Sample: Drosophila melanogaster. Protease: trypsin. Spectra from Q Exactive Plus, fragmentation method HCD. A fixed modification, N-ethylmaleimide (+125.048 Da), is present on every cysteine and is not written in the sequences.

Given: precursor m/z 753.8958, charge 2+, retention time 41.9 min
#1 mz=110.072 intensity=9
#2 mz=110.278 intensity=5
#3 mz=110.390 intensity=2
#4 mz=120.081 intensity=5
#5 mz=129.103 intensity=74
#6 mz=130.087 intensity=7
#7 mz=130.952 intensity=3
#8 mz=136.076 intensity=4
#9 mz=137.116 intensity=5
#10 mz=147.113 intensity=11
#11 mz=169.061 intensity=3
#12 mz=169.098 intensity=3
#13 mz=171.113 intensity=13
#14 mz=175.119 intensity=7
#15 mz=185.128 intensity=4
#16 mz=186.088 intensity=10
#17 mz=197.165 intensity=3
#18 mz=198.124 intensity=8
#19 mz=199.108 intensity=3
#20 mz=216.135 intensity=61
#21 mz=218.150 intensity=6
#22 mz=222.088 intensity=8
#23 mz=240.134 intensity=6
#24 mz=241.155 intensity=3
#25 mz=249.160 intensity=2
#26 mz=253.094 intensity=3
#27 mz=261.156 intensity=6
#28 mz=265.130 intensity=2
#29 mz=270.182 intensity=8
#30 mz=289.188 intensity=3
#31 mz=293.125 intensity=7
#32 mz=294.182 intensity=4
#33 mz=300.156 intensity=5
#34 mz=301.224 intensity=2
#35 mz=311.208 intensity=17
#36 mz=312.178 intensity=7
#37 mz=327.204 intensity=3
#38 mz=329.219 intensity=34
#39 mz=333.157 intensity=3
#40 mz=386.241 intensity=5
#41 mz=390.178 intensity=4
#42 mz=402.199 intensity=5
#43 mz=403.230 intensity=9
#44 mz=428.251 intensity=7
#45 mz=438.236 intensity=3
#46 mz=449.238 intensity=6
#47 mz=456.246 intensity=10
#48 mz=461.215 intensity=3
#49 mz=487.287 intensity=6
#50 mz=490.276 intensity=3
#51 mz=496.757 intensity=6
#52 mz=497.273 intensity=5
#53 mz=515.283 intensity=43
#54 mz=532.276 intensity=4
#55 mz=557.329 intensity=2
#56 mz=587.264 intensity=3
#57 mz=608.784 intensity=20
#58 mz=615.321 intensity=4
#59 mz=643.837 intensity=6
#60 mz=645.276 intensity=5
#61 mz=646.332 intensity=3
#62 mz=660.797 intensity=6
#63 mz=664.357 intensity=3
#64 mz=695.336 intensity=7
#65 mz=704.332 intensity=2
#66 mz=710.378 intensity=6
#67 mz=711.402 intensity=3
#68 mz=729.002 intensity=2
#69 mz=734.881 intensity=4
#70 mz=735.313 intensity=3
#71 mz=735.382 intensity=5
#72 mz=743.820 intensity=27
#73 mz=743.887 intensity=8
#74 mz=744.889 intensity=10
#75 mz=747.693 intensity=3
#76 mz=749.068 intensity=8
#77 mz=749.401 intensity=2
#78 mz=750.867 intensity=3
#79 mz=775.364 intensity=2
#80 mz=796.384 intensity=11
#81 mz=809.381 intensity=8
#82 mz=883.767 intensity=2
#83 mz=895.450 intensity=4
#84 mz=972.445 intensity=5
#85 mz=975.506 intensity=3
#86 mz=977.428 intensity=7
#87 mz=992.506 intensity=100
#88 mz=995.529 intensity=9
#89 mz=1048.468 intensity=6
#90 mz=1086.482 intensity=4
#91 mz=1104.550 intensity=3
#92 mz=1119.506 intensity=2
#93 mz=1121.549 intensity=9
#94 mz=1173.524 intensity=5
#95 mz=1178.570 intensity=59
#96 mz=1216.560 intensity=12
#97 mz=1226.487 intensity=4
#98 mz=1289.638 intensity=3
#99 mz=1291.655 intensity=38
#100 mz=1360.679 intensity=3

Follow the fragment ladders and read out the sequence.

Precursor m/z = 753.8958, charge = 2+, neutral mass = 1505.777 Da.

y ladder (C-terminus first), start = water + proton (19.018):
y1 147.113: +128.095 = K
y2 218.150: +71.037 = A
y3 289.188: +71.038 = A
y4 403.230: +114.042 = N
y5 532.276: +129.046 = E
y6 695.336: +163.060 = Y
y7 796.384: +101.048 = T
y8 895.450: +99.066 = V
y9 992.506: +97.056 = P
y10 1121.549: +129.043 = E
y11 1178.570: +57.021 = G
y12 1291.655: +113.085 = L/I
From: last y ion; to: whole peptide (MH+); difference: 215.13 = tentatively K + S, order unknown

b ladder as read from the N-terminus, with a proton (1.007) as the base:
b2 216.135: +215.128 = tentatively K + S, order unknown
b3 329.219: +113.084 = L/I
b4 386.241: +57.022 = G
b5 515.283: +129.042 = E
b7 711.402: +196.119 = tentatively P + V, order unknown
b(n) 1104.550: +393.148 = a stretch that the mass alone does not identify
b(n) 1289.638: +185.088 = tentatively A + N, or G + Q, order unknown
b(n) 1360.679: +71.041 = A
What is left from the last b ion to MH+ less water: 128.09 = K

What the steps support is [gap 215.128]LGEPVTYENAAK; they leave the rest open. I and L are not distinguished.

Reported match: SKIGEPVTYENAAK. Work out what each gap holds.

215.128 Da is SK, whose residues add up to 215.127.
Total: 1505.773 Da calculated, 1505.777 Da from the precursor.

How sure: 99%
Explained peaks: y1 (147.113) | y2 (218.150) | y3 (289.188) | y4 (403.230) | y5 (532.276) | y6 (695.336) | y7 (796.384) | y8 (895.450) | y9 (992.506) | y9^2 (496.757) | y10 (1121.549) | y11 (1178.570) | y12 (1291.655) | y12^2 (646.332) | y13^2 (710.378) | b2 (216.135) | b3 (329.219) | b4 (386.241) | b5 (515.283) | b7 (711.402) | b10 (1104.550) | b12 (1289.638) | b13 (1360.679) | y1-H2O (129.103) | y1-NH3 (130.087) | y7-NH3^2 (390.178) | b2-H2O (198.124) | b2-NH3 (199.108) | b3-H2O (311.208) | b5-H2O (497.273) | a3 (301.224) | a5 (487.287) | p-H2O^2 (744.889) | int(IG) (171.113) | int(IGE) (300.156) | int(KIGE) (428.251) | immonium Y (136.076)
Further peaks fit a co-eluting peptide: ANFSNYSSWHHR (2+, m/z 753.34): y1 (175.119) | b2 (186.088) | y2 (312.178) | b3 (333.157) | y3 (449.238) | y6 (809.381) | y7 (972.445) | y8 (1086.482) | y9 (1173.524)